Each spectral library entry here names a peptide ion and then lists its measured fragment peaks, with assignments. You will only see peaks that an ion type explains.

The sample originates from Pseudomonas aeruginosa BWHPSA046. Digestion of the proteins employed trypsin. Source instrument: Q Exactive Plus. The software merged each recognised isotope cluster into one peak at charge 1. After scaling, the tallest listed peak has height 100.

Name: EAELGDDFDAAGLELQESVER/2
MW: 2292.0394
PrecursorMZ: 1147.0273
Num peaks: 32
175.119 7 y1+
183.077 7 b2-H2O+
201.087 6 b2+
243.134 4 int(EL)
286.138 3 int(LGD)
304.162 7 y2+
312.119 11 b3-H2O+
330.129 24 b3+
401.167 8 int(LGDD)
403.230 5 y3+
425.202 6 b4-H2O+
482.224 3 b5-H2O+
490.262 16 y4+
597.249 4 b6-H2O+
619.305 14 y5+
712.276 5 b7-H2O+
730.295 4 b7+
747.358 20 y6+
860.448 27 y7+
971.479 5 y8-H2O+
989.490 38 y8+
992.378 3 b9+
1102.575 15 y9+
1159.595 100 y10+
1230.632 61 y11+
1301.670 48 y12+
1416.696 46 y13+
1563.763 27 y14+
1678.787 23 y15+
1793.819 17 y16+
1850.841 53 y17+
1963.924 5 y18+
Estimated confidence: 99%

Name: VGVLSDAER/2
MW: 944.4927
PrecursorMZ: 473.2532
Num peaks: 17
72.081 100 imm(V)
84.045 3 imm(E-H2O)
86.097 33 imm(L/I)
129.102 18 a2+
157.097 11 b2+
175.118 16 y1+
185.165 6 int(VL-CO)
201.124 4 int(LS)
213.161 4 int(VL)
256.165 32 b3+
270.182 3 int(GVL)
375.197 10 y3+
490.226 5 y4+
577.256 43 y5+
690.339 45 y6+
789.407 6 y7+
846.428 27 y8+
Estimated confidence: 99%